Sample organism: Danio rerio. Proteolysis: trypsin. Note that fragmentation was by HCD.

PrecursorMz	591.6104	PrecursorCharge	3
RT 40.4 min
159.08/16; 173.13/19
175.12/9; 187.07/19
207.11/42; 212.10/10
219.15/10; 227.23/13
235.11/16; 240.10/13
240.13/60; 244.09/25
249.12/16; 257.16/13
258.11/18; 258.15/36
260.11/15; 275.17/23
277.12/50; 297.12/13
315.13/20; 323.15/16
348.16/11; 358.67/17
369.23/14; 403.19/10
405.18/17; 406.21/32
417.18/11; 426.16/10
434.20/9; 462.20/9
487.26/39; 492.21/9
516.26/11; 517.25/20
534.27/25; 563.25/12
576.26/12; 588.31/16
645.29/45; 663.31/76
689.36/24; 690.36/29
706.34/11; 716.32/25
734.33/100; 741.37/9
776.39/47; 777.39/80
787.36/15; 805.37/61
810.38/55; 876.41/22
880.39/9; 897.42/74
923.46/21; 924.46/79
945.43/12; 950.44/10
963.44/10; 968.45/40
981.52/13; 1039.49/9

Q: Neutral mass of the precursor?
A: 1771.809 Da, i.e. (m/z − 1.00728) × 3.

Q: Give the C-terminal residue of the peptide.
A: That is lysine (K).

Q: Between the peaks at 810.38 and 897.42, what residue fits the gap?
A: Subtraction gives 87.04, which matches the residue mass of serine (S) (87.03).

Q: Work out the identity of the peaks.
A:
- 734.33: b8
- 663.31: y5
- 897.42: y7
- 805.37: b9
- 810.38: y6
- 277.12: internal FE
- 645.29: b7-H2O
- 207.11: internal SF-CO
- 968.45: y8
- 258.15: y2-NH3
- 406.21: y3
- 534.27: y4
- 716.32: b8-H2O
- 275.17: y2
- 876.41: b10
- 517.25: y4-NH3
- 258.11: internal EQ
- 405.18: internal FEQ
- 358.67: b8-H2O^2+
- 159.08: internal SA
- 235.11: internal SF
- 249.12: internal FE-CO
- 323.15: b7-H2O^2+
- 787.36: b9-H2O
- 260.11: internal QM
- 240.10: internal EQ-H2O
- 257.16: y2-H2O
- 576.26: b6
- 945.43: b11-H2O
- 516.26: y4-H2O
- 706.34: a8
- 963.44: b11
- 403.19: b9^2+
- 950.44: y8-H2O
- 1039.49: y9
- 880.39: y7-NH3
- 492.21: internal SFEQ

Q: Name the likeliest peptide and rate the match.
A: KDTSSGSAAASFEQMQK 0.99

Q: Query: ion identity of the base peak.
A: The signal at m/z 734.33 corresponds to b8, namely the first 8 residues (KDTSSGSA), charge 1+.

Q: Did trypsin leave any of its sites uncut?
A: 1, located after K1.

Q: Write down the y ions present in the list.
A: y2, y3, y4, y5, y6, y7, y8 and y9.